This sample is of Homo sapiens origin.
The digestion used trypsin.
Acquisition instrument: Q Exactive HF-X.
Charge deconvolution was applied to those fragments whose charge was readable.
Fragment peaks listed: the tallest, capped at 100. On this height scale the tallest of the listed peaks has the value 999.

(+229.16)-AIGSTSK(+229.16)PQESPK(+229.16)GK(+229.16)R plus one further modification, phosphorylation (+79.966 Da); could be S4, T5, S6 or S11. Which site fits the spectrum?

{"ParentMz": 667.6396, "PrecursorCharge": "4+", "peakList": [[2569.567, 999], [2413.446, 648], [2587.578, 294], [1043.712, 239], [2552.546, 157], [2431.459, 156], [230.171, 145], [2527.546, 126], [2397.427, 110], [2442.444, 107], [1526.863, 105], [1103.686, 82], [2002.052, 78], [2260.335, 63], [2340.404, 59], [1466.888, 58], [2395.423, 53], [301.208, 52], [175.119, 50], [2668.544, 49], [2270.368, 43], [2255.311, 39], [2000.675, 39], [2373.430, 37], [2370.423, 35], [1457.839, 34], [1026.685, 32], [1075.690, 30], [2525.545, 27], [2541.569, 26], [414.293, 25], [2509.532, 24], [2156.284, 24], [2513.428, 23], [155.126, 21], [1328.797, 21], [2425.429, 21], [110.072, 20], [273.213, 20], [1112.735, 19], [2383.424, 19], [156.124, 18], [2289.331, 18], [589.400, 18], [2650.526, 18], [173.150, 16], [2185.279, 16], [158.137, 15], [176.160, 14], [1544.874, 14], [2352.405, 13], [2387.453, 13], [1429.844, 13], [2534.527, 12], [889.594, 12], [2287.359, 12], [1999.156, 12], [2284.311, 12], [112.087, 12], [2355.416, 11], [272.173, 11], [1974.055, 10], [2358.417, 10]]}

What is seen for b7 at 1103.686, b9 at 1328.797 and b10 at 1457.839 fits S11 and does not fit S6. b7 at 1103.686, b9 at 1328.797 and b10 at 1457.839 can be matched with the modification on S11, but not with it on T5. For b7 at 1103.686, b9 at 1328.797 and b10 at 1457.839, S11 gives a match and placement on S4 gives none. The site is S11, that is, (+229.16)-AIGSTSK(+229.16)PQES(+79.97)PK(+229.16)GK(+229.16)R.

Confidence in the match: 99%
Assignments:
immonium R-NH3	112.087
y1	175.119
cleaved tag	230.171
a1	273.213
b1	301.208
b2	414.293
y3	589.400
y5-NH3	1026.685
y5	1043.712
a7	1075.690
b7	1103.686
y6-H3PO4	1112.735
b9	1328.797
a10	1429.844
b10	1457.839
y9-H3PO4	1466.888
b11-H3PO4	1526.863
y14-H3PO4	2156.284